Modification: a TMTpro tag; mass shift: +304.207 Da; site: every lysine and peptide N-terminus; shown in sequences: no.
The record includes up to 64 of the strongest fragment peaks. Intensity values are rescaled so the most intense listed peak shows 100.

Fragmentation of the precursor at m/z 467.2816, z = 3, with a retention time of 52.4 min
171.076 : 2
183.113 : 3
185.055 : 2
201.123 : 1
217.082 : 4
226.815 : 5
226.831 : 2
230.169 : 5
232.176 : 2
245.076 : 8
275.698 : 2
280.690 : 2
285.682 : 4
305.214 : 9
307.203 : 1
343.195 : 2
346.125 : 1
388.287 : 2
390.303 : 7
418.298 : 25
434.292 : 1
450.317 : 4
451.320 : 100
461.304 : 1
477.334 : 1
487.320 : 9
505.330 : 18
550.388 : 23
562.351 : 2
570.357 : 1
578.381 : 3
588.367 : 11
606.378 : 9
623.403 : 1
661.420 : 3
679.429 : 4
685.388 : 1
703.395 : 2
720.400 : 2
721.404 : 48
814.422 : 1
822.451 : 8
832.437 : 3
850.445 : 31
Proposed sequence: LSTDEVK
How sure: secure
Other possibilities: none
Modifications: only the fixed ones | Calculated monoisotopic mass: 1398.8215 Da | Order not fixed by the main ion series: none
Explained peaks: {"217.082": "internal TD", "245.076": "internal DE", "275.698": "y2^2+", "305.214": "tag ion", "346.125": "internal TDE", "390.303": "a1", "418.298": "b1", "434.292": "y1-NH3", "451.320": "y1", "477.334": "a2", "487.320": "b2-H2O", "505.330": "b2", "550.388": "y2", "578.381": "a3", "588.367": "b3-H2O", "606.378": "b3", "661.420": "y3-H2O", "679.429": "y3", "703.395": "b4-H2O", "721.404": "b4", "822.451": "a5", "832.437": "b5-H2O", "850.445": "b5"}

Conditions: The protease used was trypsin. Which instrument? Orbitrap Fusion Lumos.